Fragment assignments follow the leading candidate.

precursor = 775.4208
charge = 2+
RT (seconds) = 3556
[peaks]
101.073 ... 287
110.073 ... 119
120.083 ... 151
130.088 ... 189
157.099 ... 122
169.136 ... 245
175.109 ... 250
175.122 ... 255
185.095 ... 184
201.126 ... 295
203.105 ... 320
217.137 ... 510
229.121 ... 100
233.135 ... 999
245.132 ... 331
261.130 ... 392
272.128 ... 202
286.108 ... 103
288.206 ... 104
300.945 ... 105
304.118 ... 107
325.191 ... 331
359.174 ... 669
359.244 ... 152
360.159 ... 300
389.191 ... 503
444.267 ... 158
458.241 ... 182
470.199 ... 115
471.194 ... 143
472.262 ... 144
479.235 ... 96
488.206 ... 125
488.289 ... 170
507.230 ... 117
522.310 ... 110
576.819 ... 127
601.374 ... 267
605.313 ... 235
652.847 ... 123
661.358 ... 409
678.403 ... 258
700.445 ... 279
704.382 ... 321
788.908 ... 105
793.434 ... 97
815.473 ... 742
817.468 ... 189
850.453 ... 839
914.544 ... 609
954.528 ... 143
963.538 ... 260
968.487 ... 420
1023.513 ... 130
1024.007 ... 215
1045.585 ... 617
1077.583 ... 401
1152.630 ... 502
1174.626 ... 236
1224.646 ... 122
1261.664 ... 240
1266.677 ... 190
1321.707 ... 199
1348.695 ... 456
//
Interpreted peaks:
120.083 imm. F
175.122 y1
201.126 a2
229.121 b2
272.128 int DGV
288.206 y2
359.174 int PFN
472.262 int PFNI
522.310 y4
652.847 y12-NH3²⁺
661.358 y12²⁺
678.403 y6
793.434 y7
850.453 y8
963.538 y9
1077.583 y10
1224.646 y11
1321.707 y12
Best match: EVPFNIGDGVSFIR (0.90)
Monoisotopic mass: 1548.7936 Da
Error: +21.5 ppm
Explained intensity: 27%
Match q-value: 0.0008
Source protein: DUF2187 domain-containing protein (BTBSAS_100007, A0A1D2KIE5)
Species: Brochothrix thermosphacta
Precursor neutral mass: 1548.827 Da
Order not fixed by the main ion series: E1-V2, G9-V10, S11-F12
Likely co-fragmented peptide: TTSSEMVDVLEAIR/2 at m/z 775.90, with b2 203.105, y3 359.244, y4 488.289, y5 601.374, y6 700.445, y7 815.473, y8 914.544, y9 1045.585, y10 1174.626, y11 1261.664, y12 1348.695

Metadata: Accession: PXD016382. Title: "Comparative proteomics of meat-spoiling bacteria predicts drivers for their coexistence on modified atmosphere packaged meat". Recorded for this sample: material: bacterial cells; medium: meat simulation medium; time: exponential growth phase. The digestion used trypsin. The instrument was Q Exactive HF-X, and the fragmentation method was HCD.